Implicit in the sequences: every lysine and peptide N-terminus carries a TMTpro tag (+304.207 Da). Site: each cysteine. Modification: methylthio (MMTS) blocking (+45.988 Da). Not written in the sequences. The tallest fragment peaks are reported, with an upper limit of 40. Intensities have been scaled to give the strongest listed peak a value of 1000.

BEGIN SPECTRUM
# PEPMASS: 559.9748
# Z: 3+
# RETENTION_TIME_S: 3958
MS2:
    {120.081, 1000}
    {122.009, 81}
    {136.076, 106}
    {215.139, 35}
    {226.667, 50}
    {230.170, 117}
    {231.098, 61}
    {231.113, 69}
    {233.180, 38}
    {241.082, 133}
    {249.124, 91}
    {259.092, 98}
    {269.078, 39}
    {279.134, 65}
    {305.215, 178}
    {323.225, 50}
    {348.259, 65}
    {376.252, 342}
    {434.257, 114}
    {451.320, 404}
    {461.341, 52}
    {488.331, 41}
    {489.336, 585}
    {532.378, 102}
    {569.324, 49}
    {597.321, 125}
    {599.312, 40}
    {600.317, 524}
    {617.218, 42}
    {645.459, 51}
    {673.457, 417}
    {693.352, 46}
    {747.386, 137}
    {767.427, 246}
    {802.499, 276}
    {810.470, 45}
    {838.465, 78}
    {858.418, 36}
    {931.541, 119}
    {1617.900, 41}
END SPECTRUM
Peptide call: ALAIEEFCK
Probability: 99%
Modifications: only the fixed ones; Chemical formula: C63[13C]14H126N12[15N]4O20S2; Matched intensity: 74%; Bonds covered: 7 of 8; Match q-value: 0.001; Protein match: Palmitoyl-protein thioesterase ABHD10, mitochondrial (ABHD10, Q9NUJ1); Protein's organism: Homo sapiens; Order taken from the database: A3-I4
Peak assignments: 120.081 [immonium F] | 231.098 [internal-EE-CO] | 241.082 [internal-EE-H2O] | 259.092 [internal-EE] | 305.215 [tag ion] | 348.259 [a1+] | 376.252 [b1+] | 451.320 [y1+] | 461.341 [a2+] | 489.336 [b2+] | 532.378 [a3+] | 600.317 [y2+] | 645.459 [a4+] | 673.457 [b4+] | 747.386 [y3+] | 802.499 [b5+] | 858.418 [y4-H2O+] | 931.541 [b6+]

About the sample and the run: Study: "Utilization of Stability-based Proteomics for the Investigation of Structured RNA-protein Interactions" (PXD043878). Species: Homo sapiens. Recorded for this sample: strain: LNCaP; material: nuclear lysate. The digesting enzyme was trypsin. Instrument and fragmentation method: Orbitrap Exploris 480, HCD.